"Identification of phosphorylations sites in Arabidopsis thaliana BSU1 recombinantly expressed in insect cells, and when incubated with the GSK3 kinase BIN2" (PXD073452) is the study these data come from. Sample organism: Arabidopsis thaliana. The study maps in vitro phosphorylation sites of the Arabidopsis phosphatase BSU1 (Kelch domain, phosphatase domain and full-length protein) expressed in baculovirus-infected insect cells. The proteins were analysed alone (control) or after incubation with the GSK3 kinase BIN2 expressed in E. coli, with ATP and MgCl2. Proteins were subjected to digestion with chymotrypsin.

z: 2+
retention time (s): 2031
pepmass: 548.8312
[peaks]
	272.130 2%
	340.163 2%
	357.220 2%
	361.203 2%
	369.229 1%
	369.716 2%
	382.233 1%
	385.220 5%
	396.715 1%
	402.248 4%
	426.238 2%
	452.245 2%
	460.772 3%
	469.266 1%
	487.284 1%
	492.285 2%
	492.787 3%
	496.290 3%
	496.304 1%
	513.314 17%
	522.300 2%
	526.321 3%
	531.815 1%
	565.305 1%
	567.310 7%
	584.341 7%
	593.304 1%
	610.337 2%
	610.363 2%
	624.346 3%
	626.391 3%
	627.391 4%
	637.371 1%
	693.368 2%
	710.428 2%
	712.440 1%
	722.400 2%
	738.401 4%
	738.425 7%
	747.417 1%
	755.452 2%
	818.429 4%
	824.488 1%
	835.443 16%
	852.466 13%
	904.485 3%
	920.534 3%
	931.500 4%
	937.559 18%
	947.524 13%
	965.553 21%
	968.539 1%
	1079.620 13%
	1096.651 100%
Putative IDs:
1. RDLKPQNLL	0.50
2. RDIKPQNLL	0.50
Mass alone cannot separate the I and L versions.
Peak labels, assuming the first: int. PQN = 340.16 | a3 = 357.22 | b6-NH3++ = 361.20 | b6++ = 369.72 | b3 = 385.22 | y4 = 487.28 | b4-NH3 = 496.29 | b4 = 513.31 | y5-NH3 = 567.31 | y5 = 584.34 | b5 = 610.36 | a6 = 710.43 | y6 = 712.44 | b6 = 738.43 | b7-NH3 = 835.44 | b7 = 852.47 | a8 = 937.56 | b8 = 965.55 | prec = 1096.65